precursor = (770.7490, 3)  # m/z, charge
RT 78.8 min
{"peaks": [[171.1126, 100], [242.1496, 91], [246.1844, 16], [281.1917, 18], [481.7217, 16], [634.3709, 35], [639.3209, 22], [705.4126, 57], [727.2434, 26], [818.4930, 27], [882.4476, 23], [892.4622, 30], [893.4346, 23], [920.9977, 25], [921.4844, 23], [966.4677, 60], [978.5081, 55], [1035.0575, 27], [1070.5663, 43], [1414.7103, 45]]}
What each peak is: {"y2+ +VK": 246.1844, "y6+": 634.3709, "y7+ +A": 705.4126, "y8+ +L": 818.4930, "y13+": 1414.7103, "y17++": 920.9977, "y18++ +D": 978.5081, "y19++ +L": 1035.0575, "y20++ +A": 1070.5663, "b2+ +GL": 171.1126, "b3+ +A": 242.1496, "b12++": 639.3209, "b17++": 882.4476}
Possible peptides:
* GLALDGQLKHEDTNLASSTIVK 0.99
Mods: none; Elemental formula: C99H168N28O35; Mass error: +1.1 ppm; Explained intensity: 74%; Cleavages seen: 11 of 21; Source protein: Beta-arrestin-2 (Arrb2, Q91YI4); Residues: 288-309; Protein's organism: Mus musculus; Residues whose order the peaks leave open: G1-L2, G6-K9, H10-D12, T13-N14, S18-I20, V21-K22

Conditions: Sample source (organism): Mus musculus. The digest was prepared with trypsin. Instrument: Orbitrap Exploris 480 (fragmentation by HCD).